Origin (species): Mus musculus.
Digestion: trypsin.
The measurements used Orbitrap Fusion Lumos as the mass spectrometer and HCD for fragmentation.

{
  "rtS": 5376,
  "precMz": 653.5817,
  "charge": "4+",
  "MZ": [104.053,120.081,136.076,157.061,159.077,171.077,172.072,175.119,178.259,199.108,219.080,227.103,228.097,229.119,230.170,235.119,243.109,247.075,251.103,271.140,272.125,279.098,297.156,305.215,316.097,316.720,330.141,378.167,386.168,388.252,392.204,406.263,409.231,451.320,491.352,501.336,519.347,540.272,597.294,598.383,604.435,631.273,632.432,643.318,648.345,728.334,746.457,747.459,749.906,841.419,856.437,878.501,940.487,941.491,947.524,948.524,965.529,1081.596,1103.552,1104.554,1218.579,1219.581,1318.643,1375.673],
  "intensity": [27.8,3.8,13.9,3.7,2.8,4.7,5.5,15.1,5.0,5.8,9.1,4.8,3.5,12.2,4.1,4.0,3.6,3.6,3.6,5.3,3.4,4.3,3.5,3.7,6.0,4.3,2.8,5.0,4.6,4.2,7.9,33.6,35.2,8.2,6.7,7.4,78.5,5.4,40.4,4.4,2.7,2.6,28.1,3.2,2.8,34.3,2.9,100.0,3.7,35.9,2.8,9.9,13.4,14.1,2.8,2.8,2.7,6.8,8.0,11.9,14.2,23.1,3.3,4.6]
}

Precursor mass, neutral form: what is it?
By the relation M = (m/z − 1.00728) × 4, M is 2610.298 Da.

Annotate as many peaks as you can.
175.119 is y_1 +R | 409.231 is y_3 +PH | 540.272 is y_4 +M | 597.294 is y_5 +G | 728.334 is y_6 +M | 841.419 is y_7 +I | 940.487 is y_8 +V | 1103.552 is y_9 +Y | 1218.579 is y_10 +D | 406.263 is b_1 +(+304.21)-T | 519.347 is b_2 +I | 632.432 is b_3 +I | 747.459 is b_4 +D | 878.501 is b_5 +M | 965.529 is b_6 +S | 392.204 is y_3-17 | 501.336 is b_2-18 | 947.524 is b_6-18 | 491.352 is a_2 | 604.435 is a_3 | 159.077 is int(SA) | 172.072 is int(NG) | 219.080 is int(MS) | 229.119 is int(ID) | 235.119 is int(PH) | 243.109 is int(ANG) | 247.075 is int(DM) | 251.103 is int(DY-28) | 271.140 is int(NGV) | 272.125 is int(GVD) | 279.098 is int(DY) | 330.141 is int(SANG) | 378.167 is int(VDY) | 386.168 is int(NGVD) | 104.053 is M immonium | 136.076 is Y immonium | 305.215 is cleaved tag | 941.491 is y_8 isotope | 948.524 is b_6-18 isotope

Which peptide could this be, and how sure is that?
(+304.21)-TIIDMSSANGVDYVIMGMPHR
Confidence: very strong, 99%
Other possibilities: none